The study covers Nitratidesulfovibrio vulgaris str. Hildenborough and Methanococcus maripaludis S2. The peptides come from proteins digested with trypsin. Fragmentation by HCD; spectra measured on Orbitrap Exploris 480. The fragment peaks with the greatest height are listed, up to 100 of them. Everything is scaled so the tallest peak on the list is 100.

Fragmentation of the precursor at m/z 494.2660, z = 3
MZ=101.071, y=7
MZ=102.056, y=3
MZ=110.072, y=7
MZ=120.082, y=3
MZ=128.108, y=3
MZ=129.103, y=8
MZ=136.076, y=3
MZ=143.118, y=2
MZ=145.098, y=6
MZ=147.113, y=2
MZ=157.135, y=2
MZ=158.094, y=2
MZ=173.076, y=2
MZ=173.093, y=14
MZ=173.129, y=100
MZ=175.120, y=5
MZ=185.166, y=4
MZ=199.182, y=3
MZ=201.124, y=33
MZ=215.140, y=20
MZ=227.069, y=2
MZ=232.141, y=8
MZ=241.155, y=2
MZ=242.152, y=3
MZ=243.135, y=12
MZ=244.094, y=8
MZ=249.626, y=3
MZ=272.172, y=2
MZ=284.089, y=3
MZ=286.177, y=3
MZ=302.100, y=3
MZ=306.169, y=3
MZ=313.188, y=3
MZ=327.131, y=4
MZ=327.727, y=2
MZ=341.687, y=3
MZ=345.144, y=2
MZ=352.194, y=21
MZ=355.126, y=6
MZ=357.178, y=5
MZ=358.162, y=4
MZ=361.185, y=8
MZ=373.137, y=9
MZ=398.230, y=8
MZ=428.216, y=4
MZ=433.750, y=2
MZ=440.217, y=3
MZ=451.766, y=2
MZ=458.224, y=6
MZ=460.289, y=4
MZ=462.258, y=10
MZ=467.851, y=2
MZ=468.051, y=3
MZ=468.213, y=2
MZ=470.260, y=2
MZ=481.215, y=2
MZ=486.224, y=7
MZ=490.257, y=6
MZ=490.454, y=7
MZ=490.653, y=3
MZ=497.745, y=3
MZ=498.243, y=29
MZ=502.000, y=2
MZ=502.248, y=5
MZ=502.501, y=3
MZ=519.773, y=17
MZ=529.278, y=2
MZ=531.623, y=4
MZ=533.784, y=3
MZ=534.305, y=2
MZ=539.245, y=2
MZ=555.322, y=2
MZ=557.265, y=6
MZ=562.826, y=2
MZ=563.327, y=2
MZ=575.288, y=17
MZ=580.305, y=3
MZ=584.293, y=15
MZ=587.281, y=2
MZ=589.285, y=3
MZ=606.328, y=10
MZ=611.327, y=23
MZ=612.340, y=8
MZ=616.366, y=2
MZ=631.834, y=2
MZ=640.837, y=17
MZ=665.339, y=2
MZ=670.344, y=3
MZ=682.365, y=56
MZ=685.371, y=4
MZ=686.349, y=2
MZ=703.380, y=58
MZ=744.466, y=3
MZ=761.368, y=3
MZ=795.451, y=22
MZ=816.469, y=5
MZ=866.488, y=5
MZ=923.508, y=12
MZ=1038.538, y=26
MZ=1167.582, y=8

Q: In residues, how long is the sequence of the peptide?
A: 14 residues long.

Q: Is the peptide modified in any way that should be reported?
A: No, there is none to report.

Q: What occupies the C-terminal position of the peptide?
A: Arginine (R).

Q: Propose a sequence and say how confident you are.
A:
- TVIEDGAIAIHEGR: 99%

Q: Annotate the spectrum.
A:
- y1, 175.120
- y2, 232.141
- y3, 361.185
- y4, 498.243
- y4^2+, 249.626
- y5, 611.327
- y5^2+, 306.169
- y6, 682.365
- y6^2+, 341.687
- y7, 795.451
- y7^2+, 398.230
- y8, 866.488
- y8^2+, 433.750
- y9, 923.508
- y9^2+, 462.258
- y10, 1038.538
- y10^2+, 519.773
- y11, 1167.582
- y11^2+, 584.293
- y12^2+, 640.837
- b2, 201.124
- y1-17, 158.094
- y4-17, 481.215
- y6-17, 665.339
- y11-18^2+, 575.288
- y12-18^2+, 631.834
- a2, 173.129
- int IE-28, 215.140
- int GAI, 242.152
- int IE, 243.135
- int DGA, 244.094
- int EDG-18, 284.089
- int EDG, 302.100
- int GAIA, 313.188
- int DGAI, 357.178
- int IED, 358.162
- int EDGA, 373.137
- immonium E, 102.056
- immonium H, 110.072
Apparently also in the isolation window: TAIPPFNTK (2+, m/z 494.78): y1 147.113, b2 173.093, b3 286.177, y5 606.328, y6 703.380, y7 816.469